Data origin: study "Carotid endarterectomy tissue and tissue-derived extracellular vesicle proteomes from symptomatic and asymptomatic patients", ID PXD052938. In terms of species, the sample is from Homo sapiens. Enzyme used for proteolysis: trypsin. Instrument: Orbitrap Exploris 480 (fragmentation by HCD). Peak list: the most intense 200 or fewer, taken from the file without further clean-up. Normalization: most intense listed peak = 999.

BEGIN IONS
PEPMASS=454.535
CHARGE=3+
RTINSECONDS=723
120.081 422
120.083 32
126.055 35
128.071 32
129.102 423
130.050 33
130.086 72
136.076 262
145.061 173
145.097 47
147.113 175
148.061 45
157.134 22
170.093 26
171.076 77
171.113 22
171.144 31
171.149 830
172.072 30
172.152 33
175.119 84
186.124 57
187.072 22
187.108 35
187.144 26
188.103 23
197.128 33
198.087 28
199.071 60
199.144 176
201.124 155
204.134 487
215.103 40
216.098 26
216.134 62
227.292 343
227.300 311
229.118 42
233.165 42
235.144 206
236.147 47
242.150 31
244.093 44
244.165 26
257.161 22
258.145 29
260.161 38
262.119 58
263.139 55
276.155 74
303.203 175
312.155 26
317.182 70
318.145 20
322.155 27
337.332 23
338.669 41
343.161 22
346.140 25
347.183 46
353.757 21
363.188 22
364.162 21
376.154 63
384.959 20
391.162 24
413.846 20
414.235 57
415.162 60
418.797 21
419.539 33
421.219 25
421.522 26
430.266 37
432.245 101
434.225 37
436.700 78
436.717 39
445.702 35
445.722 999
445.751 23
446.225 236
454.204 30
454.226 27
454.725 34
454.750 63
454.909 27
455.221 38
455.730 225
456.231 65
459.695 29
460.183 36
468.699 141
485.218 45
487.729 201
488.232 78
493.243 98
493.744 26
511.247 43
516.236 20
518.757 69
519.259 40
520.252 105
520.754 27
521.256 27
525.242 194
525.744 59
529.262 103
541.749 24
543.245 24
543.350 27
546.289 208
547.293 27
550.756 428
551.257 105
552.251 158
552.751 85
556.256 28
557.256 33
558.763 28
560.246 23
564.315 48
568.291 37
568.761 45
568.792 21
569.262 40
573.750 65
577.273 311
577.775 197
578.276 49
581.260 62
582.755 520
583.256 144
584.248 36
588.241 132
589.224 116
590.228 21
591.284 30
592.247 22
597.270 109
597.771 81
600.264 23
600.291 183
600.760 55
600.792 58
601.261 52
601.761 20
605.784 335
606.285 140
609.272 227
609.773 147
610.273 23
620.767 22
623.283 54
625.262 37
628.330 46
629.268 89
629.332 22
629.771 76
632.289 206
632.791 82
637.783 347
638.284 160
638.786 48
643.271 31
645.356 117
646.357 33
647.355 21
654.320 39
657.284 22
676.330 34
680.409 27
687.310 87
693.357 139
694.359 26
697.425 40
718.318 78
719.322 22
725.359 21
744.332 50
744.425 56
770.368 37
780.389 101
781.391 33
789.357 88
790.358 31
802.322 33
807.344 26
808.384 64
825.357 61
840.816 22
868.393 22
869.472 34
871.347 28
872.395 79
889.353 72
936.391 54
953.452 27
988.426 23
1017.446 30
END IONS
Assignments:
* 175.12 = y1
* 322.16 = y2
* 485.22 = y3
* 632.29 = y4
* 487.73 = y7++
* 552.25 = y8++
* 609.27 = y9++
* 637.78 = y10++
* 145.06 = b2
* 421.22 = y3-CH4SO
* 568.29 = y4-CH4SO
* 455.73 = y7-CH4SO++
* 520.25 = y8-CH4SO++
* 543.25 = y8-H2O++
* 577.27 = y9-CH4SO++
* 600.26 = y9-H2O++
* 600.76 = y9-NH3++
* 605.78 = y10-CH4SO++
* 629.27 = y10-NH3++
* 584.25 = b6-NH3
* 120.08 = imm(F)
* 136.08 = imm(Y)
* 456.23 = y7-CH4SO++ isotope
* 488.23 = y7++ isotope
* 520.75 = y8-CH4SO++ isotope
* 521.26 = y8-CH4SO++ 2nd isotope
* 552.75 = y8++ isotope
* 577.78 = y9-CH4SO++ isotope
* 578.28 = y9-CH4SO++ 2nd isotope
* 601.26 = y9-NH3++ isotope
* 601.76 = y9-NH3++ 2nd isotope
* 606.29 = y10-CH4SO++ isotope
* 609.77 = y9++ isotope
* 610.27 = y9++ 2nd isotope
* 629.77 = y10-NH3++ isotope
* 638.28 = y10++ isotope
* 638.79 = y10++ 2nd isotope
Likeliest peptide: SGNEGREFYM[+15.9949]R (confident)
Modifications: oxidation on M10
Molecular formula: C56H84N18O20S
Monoisotopic mass: 1360.5830 Da
Intensity explained: 27%
From protein: Fibulin-5 (FBLN5, Q9UBX5)
Protein positions: 385-395
Organism: Homo sapiens
Neutral mass: 1360.583 Da
Order taken from the database: G5-E7
Looks chimeric with: VVDLM[+15.9949]AHM[+15.9949]ASKE/3 at m/z 454.88, with y1 148.06, b2 199.14, y2 276.16, y3 363.19, y4 434.23, y5 581.26, y6 718.32, y7 789.36, y8 936.39